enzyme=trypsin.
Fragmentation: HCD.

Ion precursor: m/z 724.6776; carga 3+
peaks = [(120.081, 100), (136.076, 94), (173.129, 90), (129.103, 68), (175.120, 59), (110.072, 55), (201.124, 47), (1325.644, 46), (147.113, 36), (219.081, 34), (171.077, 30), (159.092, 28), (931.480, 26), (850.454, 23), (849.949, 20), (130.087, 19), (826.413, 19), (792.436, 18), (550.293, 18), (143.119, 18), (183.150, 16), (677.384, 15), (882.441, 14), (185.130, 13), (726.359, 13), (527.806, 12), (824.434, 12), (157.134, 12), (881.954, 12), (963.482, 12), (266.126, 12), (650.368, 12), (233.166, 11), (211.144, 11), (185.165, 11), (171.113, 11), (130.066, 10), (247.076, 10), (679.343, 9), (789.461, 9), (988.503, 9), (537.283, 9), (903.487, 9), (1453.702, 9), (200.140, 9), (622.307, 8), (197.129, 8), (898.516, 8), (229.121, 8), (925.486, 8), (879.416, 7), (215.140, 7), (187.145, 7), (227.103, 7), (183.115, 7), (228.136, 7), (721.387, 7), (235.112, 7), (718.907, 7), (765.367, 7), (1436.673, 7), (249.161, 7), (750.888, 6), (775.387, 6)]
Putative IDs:
1) DMYDFM[+15.9949]ALDRPSTPLIDR (0.90)
Modifications: oxidation on M6; Monoisotopic mass: 2171.0027 Da; Precursor error: +3.8 ppm; Cleavages seen: 6 of 17; Precursor neutral mass: 2171.011 Da
Assigned peaks:
120.081 → immonium F
136.076 → immonium Y
175.120 → y1
219.081 → a2
247.076 → b2
527.806 → y9²⁺
677.384 → y12²⁺
792.436 → y14-CH4SO²⁺
824.434 → y14²⁺
849.949 → y15-CH4SO²⁺
850.454 → y15-CH4SO²⁺ isotope
881.954 → y15²⁺
931.480 → y16-CH4SO²⁺
963.482 → y16²⁺